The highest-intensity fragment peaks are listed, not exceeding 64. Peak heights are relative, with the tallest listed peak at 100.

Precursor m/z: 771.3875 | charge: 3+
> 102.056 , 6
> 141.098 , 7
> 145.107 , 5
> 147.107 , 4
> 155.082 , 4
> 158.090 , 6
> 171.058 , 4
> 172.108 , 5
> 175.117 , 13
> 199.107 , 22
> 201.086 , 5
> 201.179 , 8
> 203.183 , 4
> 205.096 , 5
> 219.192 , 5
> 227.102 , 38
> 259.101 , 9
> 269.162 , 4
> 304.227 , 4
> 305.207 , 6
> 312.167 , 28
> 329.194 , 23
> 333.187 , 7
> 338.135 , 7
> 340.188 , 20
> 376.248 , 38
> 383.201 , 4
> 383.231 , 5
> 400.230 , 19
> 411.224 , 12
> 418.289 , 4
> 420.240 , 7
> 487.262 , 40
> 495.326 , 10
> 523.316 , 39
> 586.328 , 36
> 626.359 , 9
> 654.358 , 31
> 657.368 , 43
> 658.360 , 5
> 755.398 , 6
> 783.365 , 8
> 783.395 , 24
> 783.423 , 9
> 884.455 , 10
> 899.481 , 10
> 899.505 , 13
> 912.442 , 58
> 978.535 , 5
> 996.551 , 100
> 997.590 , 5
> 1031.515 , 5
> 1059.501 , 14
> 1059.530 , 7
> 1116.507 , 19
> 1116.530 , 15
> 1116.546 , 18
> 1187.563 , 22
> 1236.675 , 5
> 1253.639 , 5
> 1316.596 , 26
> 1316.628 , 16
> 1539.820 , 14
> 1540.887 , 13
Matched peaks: 102.056 immonium E, 155.082 int. PG, 158.090 y1-NH3, 175.117 y1, 199.107 int. EP-CO, 201.086 int. AE, 205.096 int. FG, 227.102 int. EP, 312.167 y3-NH3, 329.194 y3, 340.188 int. PEL, 376.248 b1, 383.201 y4-NH3, 400.230 y4, 411.224 int. PELA, 487.262 y5, 495.326 a2, 523.316 b2, 586.328 y6, 626.359 a3, 654.358 b3, 657.368 y7, 783.395 b4, 899.505 y9, 912.442 b5, 978.535 y10-H2O, 996.551 y10, 1031.515 a6, 1059.501 b6, 1116.530 b7, 1187.563 b8, 1253.639 y13, 1316.628 b9
Rank 1: (+304.21)-AFMEEFGAEPELAVSAPGR
Confidence in the match: secure, 99%
Next best: none
Elemental formula: C96[13C]7H158N25[15N]O32S | Error: -2.4 ppm | Explained intensity: 74% | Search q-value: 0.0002

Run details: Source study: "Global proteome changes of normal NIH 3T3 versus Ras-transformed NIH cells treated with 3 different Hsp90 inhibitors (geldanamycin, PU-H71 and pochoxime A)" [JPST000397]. Sampled organism(s): Mus musculus. Recorded for this sample: material: cultured fibroblast cells; time: 24 h treatment; medium: DMEM with 10% fetal bovine serum; mixed in run: normal NIH-3T3 and Ras-transformed NIH-3T3 cells treated with vehicle (DMSO), geldanamycin, PU-H71 or pochoxime A. Enzymatic digestion was performed using trypsin. The instrument in this experiment was TripleTOF 5600.